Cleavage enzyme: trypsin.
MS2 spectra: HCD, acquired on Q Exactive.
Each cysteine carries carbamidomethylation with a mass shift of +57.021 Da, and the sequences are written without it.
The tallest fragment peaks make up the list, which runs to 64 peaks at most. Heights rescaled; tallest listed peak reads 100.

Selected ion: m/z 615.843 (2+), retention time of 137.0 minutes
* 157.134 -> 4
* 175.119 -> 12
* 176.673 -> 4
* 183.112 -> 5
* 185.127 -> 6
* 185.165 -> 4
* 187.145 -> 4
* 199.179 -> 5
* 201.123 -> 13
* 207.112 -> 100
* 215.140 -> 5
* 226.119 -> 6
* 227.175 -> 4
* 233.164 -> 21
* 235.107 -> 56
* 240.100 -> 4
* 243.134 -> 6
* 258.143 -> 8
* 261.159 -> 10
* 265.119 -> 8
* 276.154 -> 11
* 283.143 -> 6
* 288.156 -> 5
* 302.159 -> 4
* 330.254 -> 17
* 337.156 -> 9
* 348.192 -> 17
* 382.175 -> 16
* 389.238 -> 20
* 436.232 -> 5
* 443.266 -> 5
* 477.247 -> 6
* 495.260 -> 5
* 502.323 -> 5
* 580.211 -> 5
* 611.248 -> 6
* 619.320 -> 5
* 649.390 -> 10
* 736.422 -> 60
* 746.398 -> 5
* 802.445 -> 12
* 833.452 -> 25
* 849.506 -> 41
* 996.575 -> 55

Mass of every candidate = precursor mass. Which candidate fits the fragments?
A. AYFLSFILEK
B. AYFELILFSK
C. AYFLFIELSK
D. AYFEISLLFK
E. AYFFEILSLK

A, peptide AYFLSFILEK. Totals of matched b and y ions: 10 for A, 4 for B, 6 for C, 4 for D and 4 for E.

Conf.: high
Fragment matches:
276.154: y2 +EK
389.238: y3 +L
502.323: y4 +I
649.390: y5 +F
736.422: y6 +S
849.506: y7 +L
996.575: y8 +F
235.107: b2 +AY
382.175: b3 +F
495.260: b4 +L
258.143: y2-H2O
477.247: b4-H2O
207.112: a2
183.112: int. LS-H2O
199.179: int. IL-CO
201.123: int. LS
215.140: int. LE-CO
227.175: int. IL
233.164: int. FL-CO
243.134: int. LE
261.159: int. FL
348.192: int. FLS